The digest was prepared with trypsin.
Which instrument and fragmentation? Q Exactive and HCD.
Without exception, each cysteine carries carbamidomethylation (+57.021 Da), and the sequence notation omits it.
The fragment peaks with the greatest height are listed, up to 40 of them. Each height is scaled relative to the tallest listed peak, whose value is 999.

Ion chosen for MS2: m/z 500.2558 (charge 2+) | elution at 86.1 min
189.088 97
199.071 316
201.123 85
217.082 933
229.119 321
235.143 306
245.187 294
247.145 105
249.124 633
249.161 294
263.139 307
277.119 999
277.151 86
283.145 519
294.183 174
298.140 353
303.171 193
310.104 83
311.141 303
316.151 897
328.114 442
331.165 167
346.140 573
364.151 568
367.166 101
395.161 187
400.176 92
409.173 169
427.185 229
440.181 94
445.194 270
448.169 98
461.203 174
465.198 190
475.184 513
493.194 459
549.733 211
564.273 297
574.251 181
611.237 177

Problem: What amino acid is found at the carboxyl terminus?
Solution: Leucine or isoleucine, L/I.

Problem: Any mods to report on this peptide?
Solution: Nope.

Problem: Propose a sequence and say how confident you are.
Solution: FESEVYIL, 95%

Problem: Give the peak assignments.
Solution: 245.187 (y2); 277.119 (b2); 364.151 (b3); 493.194 (b4); 346.140 (b3-H2O); 475.184 (b4-H2O); 574.251 (b5-H2O); 249.124 (a2); 465.198 (a4); 298.140 (int. SEV-H2O); 316.151 (int. SEV); 445.194 (int. ESEV)

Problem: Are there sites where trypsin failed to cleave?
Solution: Count: 0.